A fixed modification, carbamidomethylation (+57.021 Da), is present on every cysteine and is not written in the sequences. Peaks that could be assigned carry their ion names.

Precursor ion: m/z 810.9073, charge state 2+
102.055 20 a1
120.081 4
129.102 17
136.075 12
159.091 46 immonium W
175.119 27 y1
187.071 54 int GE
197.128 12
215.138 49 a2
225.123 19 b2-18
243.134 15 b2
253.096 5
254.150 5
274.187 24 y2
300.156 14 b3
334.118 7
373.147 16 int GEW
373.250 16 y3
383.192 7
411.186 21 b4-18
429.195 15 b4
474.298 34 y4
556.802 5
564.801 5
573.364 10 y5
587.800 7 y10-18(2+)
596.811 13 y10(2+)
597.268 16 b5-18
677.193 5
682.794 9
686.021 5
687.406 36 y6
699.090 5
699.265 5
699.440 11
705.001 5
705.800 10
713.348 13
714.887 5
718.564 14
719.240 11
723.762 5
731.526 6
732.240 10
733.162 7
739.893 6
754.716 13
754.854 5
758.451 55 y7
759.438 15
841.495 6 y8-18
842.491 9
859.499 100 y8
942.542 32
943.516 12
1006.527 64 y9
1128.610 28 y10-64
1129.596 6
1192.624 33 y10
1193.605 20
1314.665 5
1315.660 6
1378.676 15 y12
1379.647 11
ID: ELGEWM[Oxidation]TANVTVVR
Estimated confidence: near certain, 99%
Alternatives: -
Mods: oxidation on M6; Theoretical neutral mass: 1619.7977 Da; Mass error: +1.4 ppm; Matched intensity: 69%; Source protein: Succinate dehydrogenase flavoprotein subunit (sdhA, P08065); Organism: Bacillus subtilis; Precursor neutral mass: 1619.800 Da; Residues the ladder does not order: E1-L2

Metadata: The sample material stems from Bacillus subtilis. The study compares the proteome of Bacillus subtilis grown in two biofilm modes, pellicle biofilm and swarming, and the bacterial response to cerium oxide and SiO2 nanoparticles at high and low concentrations in each mode. Shotgun proteomics was used to find differences linked to growth mode, such as sporulation, and to nanoparticle exposure, such as iron homeostasis. Experimental condition: strain: NCIB3610. Enzyme: trypsin. For these measurements the instrument was Q Exactive.